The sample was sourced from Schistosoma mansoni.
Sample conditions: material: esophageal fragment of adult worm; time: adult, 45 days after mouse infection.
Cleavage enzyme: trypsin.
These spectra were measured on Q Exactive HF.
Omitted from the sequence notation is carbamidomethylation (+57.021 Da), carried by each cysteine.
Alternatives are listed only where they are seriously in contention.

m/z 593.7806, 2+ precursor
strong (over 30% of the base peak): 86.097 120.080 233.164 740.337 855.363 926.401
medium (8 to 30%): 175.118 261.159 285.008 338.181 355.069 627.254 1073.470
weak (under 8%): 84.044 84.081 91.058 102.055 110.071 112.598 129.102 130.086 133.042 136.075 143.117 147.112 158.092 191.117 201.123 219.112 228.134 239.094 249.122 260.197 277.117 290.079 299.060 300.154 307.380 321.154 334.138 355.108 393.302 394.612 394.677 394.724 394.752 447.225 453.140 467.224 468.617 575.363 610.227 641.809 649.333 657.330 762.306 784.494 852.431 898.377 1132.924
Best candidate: LFADICEYR
Probability: 0.99
Calculated monoisotopic mass: 1185.5488 Da
Error: -1.9 ppm
Bonds covered: 8 of 8
From protein: TGc domain-containing protein (A0A5K4F232)
Residues: 486-494
Taxon: Schistosoma mansoni
Fragment assignments: 84.044: E-H2O immonium, 86.097: L/I immonium, 102.055: E immonium, 120.080: F immonium, 133.042: C(cam) immonium, 136.075: Y immonium, 158.092: y(1)-NH3, 175.118: y(1), 191.117: FA-CO internal, 219.112: FA internal, 233.164: a(2), 261.159: b(2), 290.079: CE internal, 300.154: ADI internal, 321.154: y(2)-NH3, 334.138: FAD internal, 338.181: y(2), 447.225: b(4), 453.140: CEY internal, 467.224: y(3), 610.227: y(4)-NH3, 627.254: y(4), 740.337: y(5), 855.363: y(6), 926.401: y(7), 1073.470: y(8)